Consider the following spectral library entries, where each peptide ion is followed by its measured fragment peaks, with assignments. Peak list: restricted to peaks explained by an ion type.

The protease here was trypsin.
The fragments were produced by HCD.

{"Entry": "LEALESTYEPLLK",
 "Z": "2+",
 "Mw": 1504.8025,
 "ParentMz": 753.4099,
 "mzs": [129.102, 130.087, 136.076, 147.113, 157.134, 183.149, 185.128, 201.087, 211.144, 215.139, 227.102, 243.134, 260.198, 314.171, 324.228, 443.213, 470.334, 599.377, 762.439, 950.521, 1061.551, 1062.529, 1079.555, 1192.644, 1263.682],
 "intensities": [410, 134, 240, 281, 229, 459, 219, 109, 453, 696, 74, 999, 145, 926, 81, 87, 830, 114, 194, 658, 146, 86, 801, 258, 334],
 "ann": ["y1-18", "y1-17", "Y immonium", "y1", "internal AL-28", "internal PL-28", "internal AL", "internal EA", "internal PL", "a2", "internal EP", "b2", "y2", "b3", "internal PLL", "internal EALE", "y4", "y5", "y6", "y8", "y9-18", "y9-17", "y9", "y10", "y11"]}
Probability: 0.99

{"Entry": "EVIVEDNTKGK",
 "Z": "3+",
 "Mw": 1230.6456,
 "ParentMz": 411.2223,
 "mzs": [129.102, 130.086, 147.112, 185.165, 186.123, 201.123, 204.134, 211.107, 212.139, 213.160, 229.117, 230.148, 324.191, 331.677, 332.228, 335.186, 387.193, 396.197, 433.275, 445.732, 502.274, 547.320, 645.311, 662.347, 773.377, 774.367, 791.389, 890.450],
 "intensities": [947, 143, 164, 903, 38, 999, 187, 164, 35, 276, 413, 48, 114, 62, 63, 41, 732, 306, 120, 710, 134, 229, 45, 650, 174, 66, 903, 192],
 "ann": ["y1-18", "y1-17", "y1", "internal VI-28", "y2-18", "a2", "y2", "b2-18", "internal TK-18", "internal VI", "b2", "internal TK", "b3-18", "y6^2", "y3", "y9^3", "y7-18^2", "y7^2", "y4", "y8^2", "y9^2", "y5", "y6-17", "y6", "y7-18", "y7-17", "y7", "y8"]}
Probability: 0.99

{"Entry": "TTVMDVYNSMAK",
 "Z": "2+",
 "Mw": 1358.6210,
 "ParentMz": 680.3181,
 "mzs": [129.102, 130.086, 136.076, 147.113, 175.107, 185.092, 200.138, 201.123, 203.102, 218.150, 284.160, 302.170, 436.223, 550.265, 713.326, 812.393, 927.422, 1058.462, 1157.530],
 "intensities": [999, 404, 635, 503, 256, 770, 149, 423, 446, 176, 666, 166, 171, 225, 408, 382, 827, 947, 459],
 "ann": ["y1-18", "y1-17", "Y immonium", "y1", "a2", "b2-18", "y2-18", "y2-17", "b2", "y2", "b3-18", "b3", "y4", "y5", "y6", "y7", "y8", "y9", "y10"]}
Probability: 0.99

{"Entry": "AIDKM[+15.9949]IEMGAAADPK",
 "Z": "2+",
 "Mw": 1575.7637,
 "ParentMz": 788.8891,
 "mzs": [129.102, 130.086, 147.113, 157.133, 185.129, 226.154, 244.165, 359.197, 428.249, 629.323, 756.888, 760.362, 779.878, 889.402, 1002.487, 1149.516, 1269.613, 1333.604],
 "intensities": [470, 82, 193, 113, 61, 168, 999, 56, 75, 81, 169, 74, 116, 111, 147, 111, 173, 208],
 "ann": ["y1-18", "y1-17", "y1", "a2", "b2", "y2-18", "y2", "y3", "b4", "y7", "parent-64^2", "y8", "parent-18^2", "y9", "y10", "y11", "b13-64", "b13"]}
Probability: 0.99

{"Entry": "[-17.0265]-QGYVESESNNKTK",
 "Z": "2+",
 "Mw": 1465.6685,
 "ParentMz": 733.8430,
 "mzs": [129.102, 130.086, 136.076, 147.113, 201.122, 229.118, 230.149, 235.144, 248.161, 263.138, 304.129, 332.123, 376.256, 392.184, 403.197, 431.192, 454.227, 490.297, 509.745, 518.747, 559.271, 560.233, 568.283, 604.342, 629.258, 647.261, 691.373, 724.832, 725.333, 802.404, 820.414, 889.441, 890.416, 907.448, 1018.480, 1036.491, 1135.549],
 "intensities": [274, 92, 269, 154, 54, 193, 42, 194, 171, 37, 148, 238, 77, 35, 779, 494, 99, 74, 145, 148, 37, 122, 141, 75, 37, 41, 362, 152, 190, 20, 230, 68, 147, 999, 227, 646, 66],
 "ann": ["y1-18", "y1-17", "Y immonium", "y1", "internal VE-28", "internal VE", "y2-18", "internal YV-28", "y2", "internal YV", "a3", "b3", "y3", "internal YVE", "a4", "b4", "y8^2", "y4", "y9-18^2", "y9^2", "y10-18^2", "b5", "y10^2", "y5", "b6-18", "b6", "y6", "parent-18^2", "parent-17^2", "y7-18", "y7", "y8-18", "y8-17", "y8", "y9-18", "y9", "y10"]}
Probability: 0.99